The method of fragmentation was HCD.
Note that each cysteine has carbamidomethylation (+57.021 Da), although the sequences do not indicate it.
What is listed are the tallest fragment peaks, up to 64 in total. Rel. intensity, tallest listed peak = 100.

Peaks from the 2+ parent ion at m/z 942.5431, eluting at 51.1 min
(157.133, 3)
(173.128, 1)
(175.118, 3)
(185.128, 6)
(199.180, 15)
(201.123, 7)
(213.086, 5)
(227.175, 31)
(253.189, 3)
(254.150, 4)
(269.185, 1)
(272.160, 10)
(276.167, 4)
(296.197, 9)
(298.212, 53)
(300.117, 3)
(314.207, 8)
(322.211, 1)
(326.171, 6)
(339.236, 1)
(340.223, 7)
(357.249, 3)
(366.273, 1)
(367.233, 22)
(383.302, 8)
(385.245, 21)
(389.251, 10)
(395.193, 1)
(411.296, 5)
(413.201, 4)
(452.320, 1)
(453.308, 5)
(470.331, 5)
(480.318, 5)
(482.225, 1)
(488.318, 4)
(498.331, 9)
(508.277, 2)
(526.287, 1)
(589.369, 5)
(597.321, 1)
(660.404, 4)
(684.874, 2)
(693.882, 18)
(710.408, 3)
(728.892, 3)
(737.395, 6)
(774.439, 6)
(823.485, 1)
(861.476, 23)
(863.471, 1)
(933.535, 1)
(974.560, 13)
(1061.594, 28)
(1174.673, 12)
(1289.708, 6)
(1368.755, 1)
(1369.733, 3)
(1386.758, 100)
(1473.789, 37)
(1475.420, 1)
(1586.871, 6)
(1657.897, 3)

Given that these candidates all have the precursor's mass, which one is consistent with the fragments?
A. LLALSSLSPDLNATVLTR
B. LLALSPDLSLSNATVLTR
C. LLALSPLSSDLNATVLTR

Result: B, LLALSPDLSLSNATVLTR. b and y ions matched to peaks: 17 for A, 24 for B and 18 for C.

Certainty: confident, 99%
Identified fragments: 175.12 y1 | 276.17 y2 | 389.25 y3 | 488.32 y4 | 589.37 y5 | 660.40 y6 | 774.44 y7 | 861.48 y8 | 974.56 y9 | 1061.59 y10 | 1174.67 y11 | 1289.71 y12 | 1386.76 y13 | 693.88 y13++ | 1473.79 y14 | 737.40 y14++ | 1586.87 y15 | 1657.90 y16 | 227.18 b2 | 298.21 b3 | 411.30 b4 | 498.33 b5 | 710.41 b7 | 823.49 b8 | 1368.76 y13-H2O | 1369.73 y13-NH3 | 684.87 y13-H2O++ | 728.89 y14-NH3++ | 480.32 b5-H2O | 199.18 a2 | 383.30 a4 | 470.33 a5 | 933.54 p-H2O++ | 157.13 int(LA-CO) | 173.13 int(LS-CO) | 185.13 int(LA) | 201.12 int(LS) | 213.09 int(PD) | 254.15 int(ALS-H2O) | 272.16 int(ALS) | 296.20 int(LSL-H2O) | 300.12 int(SPD) | 314.21 int(LSL) | 326.17 int(PDL) | 385.25 int(LALS) | 413.20 int(LSPD) | 526.29 int(PDLSL)